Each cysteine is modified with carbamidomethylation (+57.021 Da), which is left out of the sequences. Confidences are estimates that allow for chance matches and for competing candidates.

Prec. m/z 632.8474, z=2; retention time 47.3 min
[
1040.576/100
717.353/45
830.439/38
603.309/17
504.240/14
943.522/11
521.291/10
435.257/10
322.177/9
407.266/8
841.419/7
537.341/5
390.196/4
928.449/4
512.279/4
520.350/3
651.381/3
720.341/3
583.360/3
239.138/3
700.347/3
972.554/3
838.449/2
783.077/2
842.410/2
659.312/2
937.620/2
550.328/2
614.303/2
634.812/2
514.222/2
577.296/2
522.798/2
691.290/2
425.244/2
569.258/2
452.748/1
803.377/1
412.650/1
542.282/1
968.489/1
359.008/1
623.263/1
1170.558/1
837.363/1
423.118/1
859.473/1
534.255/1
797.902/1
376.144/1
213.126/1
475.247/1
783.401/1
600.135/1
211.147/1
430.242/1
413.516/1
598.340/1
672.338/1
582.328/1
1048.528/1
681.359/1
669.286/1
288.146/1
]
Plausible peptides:
- (-17.03)-QIPLINVNGEGK: secure
Modified residues: cyclisation to pyroglutamate on the N-terminus
Monoisotopic mass: 1263.6823 Da
Precursor mass error: -1.6 ppm
Explained intensity: 73%
Species: Flavobacterium johnsoniae
Annotation:
[
1040.576/100 = y10
717.353/45 = y7
830.439/38 = y8
603.309/17 = y6
504.240/14 = y5
943.522/11 = y9
521.291/10 = unknown
435.257/10 = b4
322.177/9 = b3
407.266/8 = a4
841.419/7 = unknown
537.341/5 = internal-PLINV
390.196/4 = y4
928.449/4 = unknown
512.279/4 = y10-NH3++
520.350/3 = unknown
651.381/3 = internal-PLINVN
720.341/3 = unknown
583.360/3 = unknown
239.138/3 = unknown
700.347/3 = unknown
972.554/3 = unknown
838.449/2 = unknown
783.077/2 = unknown
842.410/2 = unknown
659.312/2 = unknown
937.620/2 = unknown
550.328/2 = unknown
614.303/2 = unknown
634.812/2 = unknown
514.222/2 = unknown
577.296/2 = unknown
522.798/2 = unknown
691.290/2 = unknown
425.244/2 = unknown
569.258/2 = unknown
452.748/1 = unknown
803.377/1 = unknown
412.650/1 = unknown
542.282/1 = unknown
968.489/1 = unknown
359.008/1 = unknown
623.263/1 = unknown
1170.558/1 = unknown
837.363/1 = unknown
423.118/1 = unknown
859.473/1 = unknown
534.255/1 = unknown
797.902/1 = unknown
376.144/1 = unknown
213.126/1 = unknown
475.247/1 = unknown
783.401/1 = unknown
600.135/1 = unknown
211.147/1 = unknown
430.242/1 = unknown
413.516/1 = unknown
598.340/1 = unknown
672.338/1 = unknown
582.328/1 = unknown
1048.528/1 = unknown
681.359/1 = unknown
669.286/1 = unknown
288.146/1 = unknown
]

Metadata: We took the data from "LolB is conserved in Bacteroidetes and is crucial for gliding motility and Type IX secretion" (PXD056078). Sample from Flavobacterium johnsoniae. The proteins underwent trypsin digestion. The instrument was timsTOF Pro.